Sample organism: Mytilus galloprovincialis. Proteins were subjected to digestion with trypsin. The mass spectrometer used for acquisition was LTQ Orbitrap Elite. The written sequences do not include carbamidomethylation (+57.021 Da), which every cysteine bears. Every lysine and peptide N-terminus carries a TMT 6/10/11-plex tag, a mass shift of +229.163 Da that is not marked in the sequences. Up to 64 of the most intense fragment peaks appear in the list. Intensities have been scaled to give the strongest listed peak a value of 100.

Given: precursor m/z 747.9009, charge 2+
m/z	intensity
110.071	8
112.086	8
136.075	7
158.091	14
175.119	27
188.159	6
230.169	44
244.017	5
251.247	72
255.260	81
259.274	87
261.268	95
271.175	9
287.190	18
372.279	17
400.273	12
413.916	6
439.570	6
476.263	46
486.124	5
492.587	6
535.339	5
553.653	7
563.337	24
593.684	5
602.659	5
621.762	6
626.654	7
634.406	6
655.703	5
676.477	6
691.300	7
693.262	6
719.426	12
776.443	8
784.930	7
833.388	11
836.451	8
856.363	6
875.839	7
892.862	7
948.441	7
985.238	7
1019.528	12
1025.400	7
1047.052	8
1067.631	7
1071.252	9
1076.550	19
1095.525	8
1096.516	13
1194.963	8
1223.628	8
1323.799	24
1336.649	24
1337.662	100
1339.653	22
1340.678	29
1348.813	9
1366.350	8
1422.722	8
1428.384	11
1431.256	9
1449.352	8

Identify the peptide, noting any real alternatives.
GLYVGGQDGMLR, 0.99

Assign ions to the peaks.
imm. R-NH3 112.086
imm. Y 136.075
y1-NH3 158.091
y1 175.119
whole tag 230.169
y2-NH3 271.175
b1 287.190
a2 372.279
b2 400.273
y4 476.263
a3 535.339
b3 563.337
b5 719.426
b6 776.443
y8 833.388
b8 1019.528
b9 1076.550
y10 1095.525

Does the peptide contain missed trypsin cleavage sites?
No missed cleavages.

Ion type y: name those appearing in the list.
y1, y4, y8 and y10.